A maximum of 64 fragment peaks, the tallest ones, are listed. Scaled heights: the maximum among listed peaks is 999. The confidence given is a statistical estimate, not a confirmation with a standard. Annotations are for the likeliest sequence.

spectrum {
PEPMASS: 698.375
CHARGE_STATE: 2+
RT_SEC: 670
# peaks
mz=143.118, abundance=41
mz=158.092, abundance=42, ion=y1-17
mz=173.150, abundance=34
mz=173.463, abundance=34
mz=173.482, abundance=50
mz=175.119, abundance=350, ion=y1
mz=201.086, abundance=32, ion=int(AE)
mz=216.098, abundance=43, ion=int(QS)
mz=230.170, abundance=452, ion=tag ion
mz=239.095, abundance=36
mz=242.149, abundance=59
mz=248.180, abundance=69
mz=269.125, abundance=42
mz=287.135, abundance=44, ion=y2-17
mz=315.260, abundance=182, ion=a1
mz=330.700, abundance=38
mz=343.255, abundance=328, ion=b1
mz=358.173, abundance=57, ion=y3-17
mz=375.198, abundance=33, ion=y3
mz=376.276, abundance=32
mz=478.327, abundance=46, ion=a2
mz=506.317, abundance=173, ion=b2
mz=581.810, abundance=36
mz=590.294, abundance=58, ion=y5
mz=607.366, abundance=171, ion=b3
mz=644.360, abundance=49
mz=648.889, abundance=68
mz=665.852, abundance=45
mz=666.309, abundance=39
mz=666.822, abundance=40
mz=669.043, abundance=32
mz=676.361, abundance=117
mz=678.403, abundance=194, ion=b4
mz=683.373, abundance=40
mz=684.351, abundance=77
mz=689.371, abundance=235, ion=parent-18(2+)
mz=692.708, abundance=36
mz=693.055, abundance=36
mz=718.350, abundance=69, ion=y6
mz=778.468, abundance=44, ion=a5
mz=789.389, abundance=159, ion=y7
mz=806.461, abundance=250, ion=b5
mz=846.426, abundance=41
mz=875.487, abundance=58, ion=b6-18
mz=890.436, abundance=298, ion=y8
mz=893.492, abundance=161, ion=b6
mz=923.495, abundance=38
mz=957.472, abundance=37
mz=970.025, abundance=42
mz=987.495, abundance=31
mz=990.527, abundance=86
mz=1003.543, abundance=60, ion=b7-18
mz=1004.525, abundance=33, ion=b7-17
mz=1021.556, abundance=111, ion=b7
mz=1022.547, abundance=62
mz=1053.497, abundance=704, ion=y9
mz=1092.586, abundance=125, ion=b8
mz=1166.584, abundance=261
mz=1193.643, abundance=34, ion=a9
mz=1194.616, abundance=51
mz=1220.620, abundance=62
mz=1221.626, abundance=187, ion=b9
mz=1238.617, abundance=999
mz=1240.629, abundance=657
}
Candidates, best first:
#1 [+229.1629]-LYTAQSQAER: 99%
Modifications: a TMT 6/10/11-plex tag on the N-terminus
Formula: C57[13C]4H99N16[15N]O20
Theoretical neutral mass: 1394.7357 Da
Explained intensity: 58%
Backbone bonds with an ion: 9 of 9
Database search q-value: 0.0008
Species: Chlamydomonas reinhardtii
Measured neutral mass: 1394.735 Da
Order taken from the database: none

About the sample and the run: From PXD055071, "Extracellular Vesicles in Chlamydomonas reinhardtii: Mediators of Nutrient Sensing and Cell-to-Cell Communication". Sampled organism(s): Chlamydomonas reinhardtii. Sample details: material: extracellular vesicles from culture medium. enzyme=trypsin. Instrument: Orbitrap Fusion, HCD.